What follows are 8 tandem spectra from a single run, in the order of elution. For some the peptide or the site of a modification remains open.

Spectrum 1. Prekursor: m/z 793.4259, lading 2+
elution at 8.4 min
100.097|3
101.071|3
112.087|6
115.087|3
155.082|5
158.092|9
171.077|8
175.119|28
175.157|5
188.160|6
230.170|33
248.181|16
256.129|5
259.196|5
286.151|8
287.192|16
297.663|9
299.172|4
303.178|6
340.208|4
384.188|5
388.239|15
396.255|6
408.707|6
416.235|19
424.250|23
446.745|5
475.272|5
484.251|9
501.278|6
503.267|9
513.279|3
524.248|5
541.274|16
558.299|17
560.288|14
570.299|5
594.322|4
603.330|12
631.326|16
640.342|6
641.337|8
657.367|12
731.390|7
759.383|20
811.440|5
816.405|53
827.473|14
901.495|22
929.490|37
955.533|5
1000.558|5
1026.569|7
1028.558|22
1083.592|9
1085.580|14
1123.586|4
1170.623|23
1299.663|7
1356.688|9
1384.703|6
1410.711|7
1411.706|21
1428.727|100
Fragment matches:
| m/z | ion |
|---|---|
| 101.071 | immonium Q |
| 112.087 | immonium R-NH3 |
| 155.082 | int GP |
| 158.092 | y1-NH3 |
| 175.119 | y1 |
| 230.170 | intact tag |
| 256.129 | int GPT |
| 259.196 | a1 |
| 286.151 | y3-NH3 |
| 287.192 | b1 |
| 299.172 | int QGL |
| 303.178 | y3 |
| 388.239 | a2 |
| 416.235 | b2 |
| 475.272 | a3 |
| 484.251 | y5-NH3 |
| 501.278 | y5 |
| 503.267 | b3 |
| 541.274 | y6-NH3 |
| 558.299 | y6 |
| 560.288 | b4 |
| 603.330 | a5 |
| 631.326 | b5 |
| 640.342 | y7-NH3 |
| 641.337 | y14-H2O 2+ |
| 657.367 | y7 |
| 731.390 | a6 |
| 759.383 | b6 |
| 816.405 | b7 |
| 827.473 | y9 |
| 901.495 | a8 |
| 929.490 | b8 |
| 955.533 | y10 |
| 1000.558 | a9 |
| 1026.569 | y11 |
| 1028.558 | b9 |
| 1083.592 | y12 |
| 1085.580 | b10 |
| 1170.623 | y13 |
| 1299.663 | y14 |
Proposed peptide: (+229.16)-GESGAQGLVGPTGAR, very high, 99%

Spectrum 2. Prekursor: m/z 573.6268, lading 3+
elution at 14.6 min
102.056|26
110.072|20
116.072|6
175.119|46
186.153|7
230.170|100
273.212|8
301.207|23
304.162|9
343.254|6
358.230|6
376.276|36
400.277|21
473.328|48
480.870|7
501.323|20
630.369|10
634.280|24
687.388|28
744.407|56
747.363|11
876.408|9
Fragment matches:
| m/z | ion |
|---|---|
| 102.056 | immonium E |
| 175.119 | y1 |
| 230.170 | intact tag |
| 273.212 | a1 |
| 301.207 | b1 |
| 304.162 | y2 |
| 400.277 | b2 |
| 473.328 | a3 |
| 501.323 | b3 |
| 630.369 | b4 |
| 634.280 | y5 |
| 687.388 | b5 |
| 744.407 | b6 |
| 747.363 | y6 |
| 876.408 | y7 |
Proposed peptide: (+229.16)-AVTEGGVELSNEER, very high, 99%

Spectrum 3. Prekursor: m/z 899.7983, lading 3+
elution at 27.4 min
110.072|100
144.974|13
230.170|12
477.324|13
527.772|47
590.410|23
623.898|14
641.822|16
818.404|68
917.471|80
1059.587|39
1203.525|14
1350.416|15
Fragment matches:
| m/z | ion |
|---|---|
| 110.072 | immonium H |
| 230.170 | intact tag |
| 477.324 | y2 |
| 527.772 | b8 2+ |
| 590.410 | y3 |
| 641.822 | b10 2+ |
| 818.404 | b6 |
| 917.471 | b7 |
| 1059.587 | y7 |
Proposed peptide: (+229.16)-GQMSGQVHVEVDAAPQEDLTK(+229.16), high, 90%

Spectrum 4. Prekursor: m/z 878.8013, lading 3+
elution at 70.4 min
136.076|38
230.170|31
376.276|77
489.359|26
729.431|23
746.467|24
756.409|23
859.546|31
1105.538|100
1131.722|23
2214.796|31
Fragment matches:
| m/z | ion |
|---|---|
| 136.076 | immonium Y |
| 230.170 | intact tag |
| 376.276 | y1 |
| 489.359 | y2 |
| 729.431 | y4-NH3 |
| 746.467 | y4 |
| 756.409 | b5 |
| 859.546 | y5 |
| 1105.538 | b8 |
Proposed peptide: (+229.16)-APQETYADIGGLDSQIQEIK(+229.16), high, 90%

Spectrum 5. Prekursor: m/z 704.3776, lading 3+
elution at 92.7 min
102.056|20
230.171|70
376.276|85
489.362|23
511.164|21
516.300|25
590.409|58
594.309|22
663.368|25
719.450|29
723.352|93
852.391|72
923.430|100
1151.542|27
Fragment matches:
| m/z | ion |
|---|---|
| 102.056 | immonium E |
| 230.171 | intact tag |
| 376.276 | y1 |
| 489.362 | y2 |
| 590.409 | y3 |
| 594.309 | b3 |
| 719.450 | y4 |
| 723.352 | b4 |
| 852.391 | b5 |
| 923.430 | b6 |
| 1151.542 | b8 |
Proposed peptide: (+229.16)-NSYEEALDQLETLK(+229.16), low, 50%; else (+229.16)-NSYEEALDQLETIK(+229.16), low, 50%
The sequence fits with Ile and with Leu.

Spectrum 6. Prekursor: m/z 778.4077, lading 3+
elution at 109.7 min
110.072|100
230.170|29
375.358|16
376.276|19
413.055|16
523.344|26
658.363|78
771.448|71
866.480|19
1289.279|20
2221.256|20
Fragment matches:
| m/z | ion |
|---|---|
| 110.072 | immonium H |
| 230.170 | intact tag |
| 376.276 | y1 |
| 523.344 | y2 |
| 658.363 | b4 |
| 771.448 | b5 |
| 866.480 | y5 |
Proposed peptide: (+229.16)-LEADLHNM(+15.99)QGLVEDFK(+229.16), high, 90%

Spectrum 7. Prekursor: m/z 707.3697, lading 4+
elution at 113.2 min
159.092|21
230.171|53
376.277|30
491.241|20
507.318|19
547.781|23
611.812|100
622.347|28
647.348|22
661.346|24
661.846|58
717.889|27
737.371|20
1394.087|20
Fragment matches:
| m/z | ion |
|---|---|
| 159.092 | immonium W |
| 230.171 | intact tag |
| 376.277 | y1 |
| 491.241 | b6 2+ |
| 507.318 | y2 |
| 547.781 | b7 2+ |
| 611.812 | b8 2+ |
| 622.347 | y3 |
| 661.346 | b9 2+ |
| 717.889 | b10 2+ |
| 737.371 | y4 |
Proposed peptide: (+229.16)-NDRDNHIQVIWENILDDMK(+229.16), very high, 99%

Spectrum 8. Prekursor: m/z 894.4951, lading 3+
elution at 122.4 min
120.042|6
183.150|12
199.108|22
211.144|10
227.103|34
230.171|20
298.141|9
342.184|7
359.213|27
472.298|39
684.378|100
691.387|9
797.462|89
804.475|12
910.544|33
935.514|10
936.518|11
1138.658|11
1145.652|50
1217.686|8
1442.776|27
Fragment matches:
| m/z | ion |
|---|---|
| 183.150 | int LP-CO |
| 199.108 | int TP |
| 211.144 | int LP |
| 227.103 | int PE |
| 230.171 | intact tag |
| 298.141 | int PEA |
| 342.184 | int PLM |
| 359.213 | b1 |
| 472.298 | b2 |
| 684.378 | b4 |
| 691.387 | y6 |
| 797.462 | b5 |
| 804.475 | y7 |
| 910.544 | b6 |
| 935.514 | y8 |
| 936.518 | y8 iso1 |
| 1138.658 | b8 |
| 1145.652 | y10 |
| 1442.776 | y13 |
Proposed peptide: (+229.16)-ELPDLILDTPEAPLMLGQFIAR, very high, 99%

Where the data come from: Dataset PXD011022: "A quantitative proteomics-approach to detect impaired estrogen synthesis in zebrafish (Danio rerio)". The sample comes from Danio rerio. Conditions of this sample: material: testis; time: 21 days exposure. Protease used: trypsin. Acquisition was done on Q Exactive.